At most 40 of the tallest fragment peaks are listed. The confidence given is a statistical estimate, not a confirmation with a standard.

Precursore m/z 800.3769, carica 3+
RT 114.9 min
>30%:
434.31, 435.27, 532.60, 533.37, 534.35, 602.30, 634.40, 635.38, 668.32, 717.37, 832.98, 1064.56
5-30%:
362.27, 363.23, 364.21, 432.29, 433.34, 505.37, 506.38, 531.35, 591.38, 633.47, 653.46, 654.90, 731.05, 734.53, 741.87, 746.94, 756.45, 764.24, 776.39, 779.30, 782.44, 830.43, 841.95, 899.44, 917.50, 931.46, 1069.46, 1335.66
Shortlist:
* (+229.16)-SQASAENFPFC(+57.02)TIDPNESR (prob. 90%)
Molecular formula: C99[13C]4H156N27[15N]O36S
Theoretical neutral mass: 2398.1062 Da
Precursor error: +1.1 ppm
Matched intensity: 39%
From protein: Obg-like ATPase 1 (OLA1, Q9NTK5)
Position in protein: 45-63
Species: Homo sapiens
Neutral mass: 2398.109 Da
Residues the ladder does not order: S1-N7, P9-F10, N16-E17, S18-R19
Fragment annotation:
mz,ion
505.37,y4
602.30,y5
717.37,y6
830.43,y7
931.46,y8
1335.66,y11
668.32,y11(2+)
741.87,y12(2+)
917.50,b7
1064.56,b8
654.90,b10(2+)
841.95,b13(2+)
1069.46,b17(2+)
776.39,b12-H2O(2+)
832.98,b13-H2O(2+)

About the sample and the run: Taxon: Homo sapiens. The sample: run type: fraction series; strain: Jurkat; material: cells; health: T-cell acute lymphoblastic leukemia cell line; time: 4 hours; tmt channels: vehicle (DMSO) x3, ALV1 1 µM, ALV2 1 µM; fraction: 9. Digestion of the proteins employed trypsin. Data were collected with CID fragmentation on Orbitrap Fusion Lumos. Fragment tolerance: 0.5 m/z.